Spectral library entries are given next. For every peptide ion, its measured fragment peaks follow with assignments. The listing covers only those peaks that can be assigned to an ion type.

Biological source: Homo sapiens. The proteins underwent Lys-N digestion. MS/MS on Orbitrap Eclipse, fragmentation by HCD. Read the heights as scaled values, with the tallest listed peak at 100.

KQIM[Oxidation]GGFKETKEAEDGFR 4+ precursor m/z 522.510
120.081 | 87 <b2-H2O++>
129.114 | 42 <immonium R>
175.120 | 26 <y1+>
240.133 | 31 <b2-NH3+>
379.209 | 89 <y3+>
494.236 | 100 <y4+>
518.258 | 86 <precursor-NH3++++>
518.507 | 66 <precursor-NH3++++ iso1>
526.761 | 28 <y9++>
559.795 | 29 <b10-H2O++>
573.261 | 29 <y15+++>
582.266 | 32 <y10-H2O++>
623.280 | 63 <y5+>
655.321 | 28 <y11++>
694.320 | 90 <y6+>
785.878 | 53 <y14++>
823.364 | 66 <y7+>
Conf.: 0.99